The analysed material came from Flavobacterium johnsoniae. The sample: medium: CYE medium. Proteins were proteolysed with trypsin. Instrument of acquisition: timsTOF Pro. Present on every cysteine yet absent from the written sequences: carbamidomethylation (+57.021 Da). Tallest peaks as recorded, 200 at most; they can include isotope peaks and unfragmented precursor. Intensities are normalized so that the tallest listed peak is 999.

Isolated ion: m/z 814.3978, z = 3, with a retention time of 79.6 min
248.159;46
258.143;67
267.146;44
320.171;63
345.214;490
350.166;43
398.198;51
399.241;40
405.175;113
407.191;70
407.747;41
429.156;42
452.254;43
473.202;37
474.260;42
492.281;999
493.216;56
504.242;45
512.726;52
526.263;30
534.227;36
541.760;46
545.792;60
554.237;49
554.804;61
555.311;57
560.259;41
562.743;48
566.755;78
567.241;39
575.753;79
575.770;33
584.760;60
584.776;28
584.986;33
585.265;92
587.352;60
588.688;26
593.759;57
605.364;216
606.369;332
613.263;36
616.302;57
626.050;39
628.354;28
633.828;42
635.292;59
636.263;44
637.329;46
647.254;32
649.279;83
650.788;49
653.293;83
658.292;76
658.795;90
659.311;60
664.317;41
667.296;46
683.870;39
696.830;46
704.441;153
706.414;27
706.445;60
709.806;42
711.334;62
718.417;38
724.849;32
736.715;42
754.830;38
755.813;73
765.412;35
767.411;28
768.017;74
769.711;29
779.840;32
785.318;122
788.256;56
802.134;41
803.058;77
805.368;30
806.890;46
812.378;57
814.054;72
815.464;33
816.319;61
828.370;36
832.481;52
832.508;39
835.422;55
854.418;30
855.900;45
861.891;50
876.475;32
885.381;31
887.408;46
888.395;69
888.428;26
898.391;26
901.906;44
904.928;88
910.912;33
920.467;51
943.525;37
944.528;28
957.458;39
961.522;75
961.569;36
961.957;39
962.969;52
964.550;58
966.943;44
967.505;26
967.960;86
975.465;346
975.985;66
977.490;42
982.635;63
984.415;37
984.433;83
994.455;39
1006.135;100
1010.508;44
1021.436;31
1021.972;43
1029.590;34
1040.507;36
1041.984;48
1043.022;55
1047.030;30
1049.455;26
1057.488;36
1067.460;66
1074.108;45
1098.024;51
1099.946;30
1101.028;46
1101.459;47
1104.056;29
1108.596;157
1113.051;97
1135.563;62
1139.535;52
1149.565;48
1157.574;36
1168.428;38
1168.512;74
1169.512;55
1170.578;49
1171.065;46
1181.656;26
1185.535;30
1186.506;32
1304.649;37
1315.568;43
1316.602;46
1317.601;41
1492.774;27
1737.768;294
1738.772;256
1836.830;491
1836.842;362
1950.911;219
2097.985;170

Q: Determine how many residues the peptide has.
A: The peptide is 21 residues long.

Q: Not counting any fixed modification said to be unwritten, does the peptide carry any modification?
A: No reportable modification.

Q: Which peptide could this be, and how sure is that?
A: TDTEAEHLSTTFFEQVLFPTK
Confidence: high

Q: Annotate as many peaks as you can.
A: 248.159: y2, 345.214: y3, 492.281: y4, 605.364: y5, 704.441: y6, 832.481: y7, 961.522: y8, 1108.596: y9, 554.804: y9++, 1113.051: y19++, 1170.578: y20++, 647.254: b6, 984.433: b9, 1186.506: b11, 593.759: b11++, 667.296: b12++, 805.368: b14++, 1737.768: b15, 1836.830: b16, 975.465: b17++, 587.352: y5-H2O, 407.747: y7-H2O++, 943.525: y8-H2O, 545.792: y9-H2O++, 1104.056: y19-H2O++, 429.156: b4-H2O, 1067.460: b10-H2O, 534.227: b10-H2O++, 1168.512: b11-H2O, 584.760: b11-H2O++, 1315.568: b12-H2O, 658.292: b12-H2O++, 966.943: b17-NH3++, 1139.535: b20-NH3++, 405.175: int FEQ, 504.242: int FEQV, 658.795: b12-H2O++ isotope, 944.528: y8-H2O isotope, 1169.512: b11-H2O isotope, 1738.772: b15 isotope

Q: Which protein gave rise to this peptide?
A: Hypothetical lipoprotein (Fjoh_0050, A5FNX9), residues 143 to 163.